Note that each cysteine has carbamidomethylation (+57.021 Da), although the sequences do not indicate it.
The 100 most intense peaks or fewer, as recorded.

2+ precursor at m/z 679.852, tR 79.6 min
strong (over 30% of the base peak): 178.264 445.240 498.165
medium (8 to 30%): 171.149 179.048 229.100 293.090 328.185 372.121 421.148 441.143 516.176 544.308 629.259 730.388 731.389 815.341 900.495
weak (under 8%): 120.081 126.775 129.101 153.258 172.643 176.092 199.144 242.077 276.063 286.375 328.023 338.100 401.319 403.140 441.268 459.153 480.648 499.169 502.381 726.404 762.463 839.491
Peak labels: 179.05 y1 | 293.09 y2 | 421.15 y3 | 199.14 b2 | 328.19 b3 | 441.27 b4 | 726.40 b7 | 839.49 b8 | 276.06 y2-NH3 | 403.14 y3-H2O | 171.15 a2
Rank 1: VVELLGDIVQNC
ID confidence: secure, 99%
Other candidates: none in contention
Molecular formula: C58H99N15O20S
Share of listed intensity explained: 17%
Backbone bonds with an ion: 8 of 11
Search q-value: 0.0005
Neutral mass: 1357.689 Da
Specificity: one end was not made by the enzyme
Order taken from the database: L5-D7

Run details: Cleaved with trypsin. Mass spectrometer: Orbitrap Fusion Lumos. Fragmentation method: HCD.